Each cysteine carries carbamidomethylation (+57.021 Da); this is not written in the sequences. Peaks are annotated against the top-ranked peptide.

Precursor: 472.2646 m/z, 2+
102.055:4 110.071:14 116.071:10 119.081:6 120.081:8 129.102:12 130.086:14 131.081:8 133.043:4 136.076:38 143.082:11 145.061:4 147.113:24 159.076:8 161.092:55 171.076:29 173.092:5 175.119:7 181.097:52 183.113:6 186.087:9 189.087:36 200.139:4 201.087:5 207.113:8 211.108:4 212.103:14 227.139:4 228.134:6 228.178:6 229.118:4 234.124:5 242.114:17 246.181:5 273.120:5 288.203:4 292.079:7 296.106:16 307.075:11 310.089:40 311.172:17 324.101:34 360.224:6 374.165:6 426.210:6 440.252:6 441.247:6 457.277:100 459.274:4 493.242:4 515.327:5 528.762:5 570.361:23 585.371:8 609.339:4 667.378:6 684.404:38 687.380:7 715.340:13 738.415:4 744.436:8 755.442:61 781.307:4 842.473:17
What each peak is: 129.102 = y1-H2O | 130.086 = y1-NH3 | 131.081 = int SA-CO | 147.113 = y1 | 159.076 = int SA | 161.092 = a2 | 171.076 = b2-H2O | 186.087 = int AN | 189.087 = b2 | 200.139 = int NL-CO | 212.103 = int PN | 228.134 = int NL | 242.114 = b3-H2O | 246.181 = y2 | 273.120 = int SAN | 311.172 = int PNV | 360.224 = y3 | 374.165 = b4 | 440.252 = y4-NH3 | 457.277 = y4 | 570.361 = y5 | 667.378 = y6-NH3 | 684.404 = y6 | 738.415 = y7-NH3 | 755.442 = y7 | 842.473 = y8
Assignment: TSANLPNVK, 99%
Formula: C40H70N12O14
Monoisotopic mass: 942.5134 Da
Precursor mass error: +1.3 ppm
Matched intensity: 58%
Bond coverage: 8 of 8
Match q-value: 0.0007
From protein: Polymeric immunoglobulin receptor (PIGR, A0A9L0T780)
Location: 255-263
Species: Equus caballus
Precursor neutral mass: 942.515 Da
Peptide ends: one end was not made by the enzyme
Order not fixed by the main ion series: none

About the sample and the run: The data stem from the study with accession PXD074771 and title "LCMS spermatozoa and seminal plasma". The origin of the sample is Equus caballus. Recorded for this sample: material: spermatozoa (semen pellet). Digestion enzyme: trypsin. Tandem mass spectra were obtained on Q Exactive HF by means of HCD fragmentation.